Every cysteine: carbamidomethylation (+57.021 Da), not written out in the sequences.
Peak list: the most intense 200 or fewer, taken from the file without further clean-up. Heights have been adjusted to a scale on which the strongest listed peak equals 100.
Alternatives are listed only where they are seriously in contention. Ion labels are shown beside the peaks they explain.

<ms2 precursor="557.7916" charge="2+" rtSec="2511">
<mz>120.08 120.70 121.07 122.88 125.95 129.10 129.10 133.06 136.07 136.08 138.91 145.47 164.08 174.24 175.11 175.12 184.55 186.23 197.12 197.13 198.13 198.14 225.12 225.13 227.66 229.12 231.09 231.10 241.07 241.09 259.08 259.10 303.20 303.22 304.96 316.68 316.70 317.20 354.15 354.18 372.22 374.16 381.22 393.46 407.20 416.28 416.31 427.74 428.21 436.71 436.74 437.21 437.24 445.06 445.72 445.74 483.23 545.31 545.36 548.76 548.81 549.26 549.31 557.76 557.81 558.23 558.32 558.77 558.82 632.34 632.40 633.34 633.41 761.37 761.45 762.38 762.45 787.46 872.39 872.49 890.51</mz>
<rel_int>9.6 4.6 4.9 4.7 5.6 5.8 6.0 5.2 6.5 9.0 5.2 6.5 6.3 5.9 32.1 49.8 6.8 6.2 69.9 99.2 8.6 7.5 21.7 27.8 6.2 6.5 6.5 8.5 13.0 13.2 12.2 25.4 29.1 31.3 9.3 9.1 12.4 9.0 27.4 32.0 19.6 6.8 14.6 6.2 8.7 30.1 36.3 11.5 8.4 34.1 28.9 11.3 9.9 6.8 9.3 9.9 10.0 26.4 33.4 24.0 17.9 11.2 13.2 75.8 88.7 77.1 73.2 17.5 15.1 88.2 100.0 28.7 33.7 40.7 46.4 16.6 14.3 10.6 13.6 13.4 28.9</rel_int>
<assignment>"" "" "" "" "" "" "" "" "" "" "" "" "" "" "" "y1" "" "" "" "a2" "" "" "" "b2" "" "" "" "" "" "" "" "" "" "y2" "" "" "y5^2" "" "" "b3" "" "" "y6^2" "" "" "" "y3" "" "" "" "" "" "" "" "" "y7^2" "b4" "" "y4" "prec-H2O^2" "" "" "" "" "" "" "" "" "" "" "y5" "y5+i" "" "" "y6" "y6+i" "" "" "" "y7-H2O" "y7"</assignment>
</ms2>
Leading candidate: (pyro)-QIEESEIKR
Confidence: confident
Modifications: cyclisation to pyroglutamate on the N-terminus
Theoretical neutral mass: 1113.5666 Da
Bond coverage: 7 of 8

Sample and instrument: Proteins were proteolysed with trypsin. MS instrument: Orbitrap Fusion Lumos. The fragment scans are low resolution (about ±0.5 m/z).